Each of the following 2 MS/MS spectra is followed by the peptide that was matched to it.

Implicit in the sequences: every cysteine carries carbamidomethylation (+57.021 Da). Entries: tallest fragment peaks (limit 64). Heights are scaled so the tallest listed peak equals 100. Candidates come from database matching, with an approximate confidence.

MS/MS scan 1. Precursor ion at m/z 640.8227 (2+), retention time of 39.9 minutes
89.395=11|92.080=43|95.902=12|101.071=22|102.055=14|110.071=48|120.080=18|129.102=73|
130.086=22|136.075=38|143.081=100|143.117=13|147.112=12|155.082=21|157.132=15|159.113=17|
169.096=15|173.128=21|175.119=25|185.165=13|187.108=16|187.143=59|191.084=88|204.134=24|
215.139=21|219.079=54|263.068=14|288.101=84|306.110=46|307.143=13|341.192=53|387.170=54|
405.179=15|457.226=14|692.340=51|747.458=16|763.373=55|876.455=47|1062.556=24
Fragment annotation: 147.112 is y1 +K | 204.134 is y2 +G | 341.192 is y3 +H | 692.340 is y6 +HVD | 763.373 is y7 +A | 876.455 is y8 +I | 1062.556 is y10 +SV | 219.079 is b2 +SM | 306.110 is b3 +S | 405.179 is b4 +V | 129.102 is y1-H2O | 130.086 is y1-NH3 | 187.108 is y2-NH3 | 288.101 is b3-H2O | 387.170 is b4-H2O | 191.084 is a2 | 110.071 is imm H
Best candidate: SMSVIAHVDHGK, 0.99
Share of listed intensity explained: 59% | Bond coverage: 8 of 11

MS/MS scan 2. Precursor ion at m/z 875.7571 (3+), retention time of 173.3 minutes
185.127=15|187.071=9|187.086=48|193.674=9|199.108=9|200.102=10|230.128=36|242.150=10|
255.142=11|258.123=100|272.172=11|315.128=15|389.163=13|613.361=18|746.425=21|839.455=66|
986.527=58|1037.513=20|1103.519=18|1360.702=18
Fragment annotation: 272.172 is y2 +PR | 613.361 is y5 +EVL | 839.455 is y7 +PE | 986.527 is y8 +F | 1360.702 is y11 +NFI | 258.123 is b2 +AW | 389.163 is b3 +M | 255.142 is y2-NH3 | 230.128 is a2 | 200.102 is internal AQ | 315.128 is internal AQD
Best candidate: AWMAAQDQPHENFIFPEEVLPR, 0.90
Share of listed intensity explained: 69% | Bond coverage: 7 of 21

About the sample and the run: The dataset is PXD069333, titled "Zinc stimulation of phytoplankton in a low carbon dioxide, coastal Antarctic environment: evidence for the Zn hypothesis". Shipboard incubation experiments with natural coastal Antarctic phytoplankton communities tested whether zinc, iron and vitamin B12 limit growth. Seawater was amended with iron, zinc, B12, combinations, or the iron chelator desferrioxamine B, and the biomass was analysed by metaproteomics to detect zinc and iron stress proteins. Biomass on GFF filters; SDS extraction with 95 °C heating, reduction, alkylation, trypsin digestion; 2 µg injected on UltiMate 3000 RSLCnano with online two-dimensional active modulation, Orbitrap Fusion DDA, 240 min; some runs repeated with high AGC target. The sample: organism: marine phytoplankton community (marine metagenome); material: seawater particulate biomass on GFF filter; setting: coastal Antarctic surface ocean, shipboard incubation; treatment: zinc. Proteolysis: trypsin. Recorded on Orbitrap Fusion.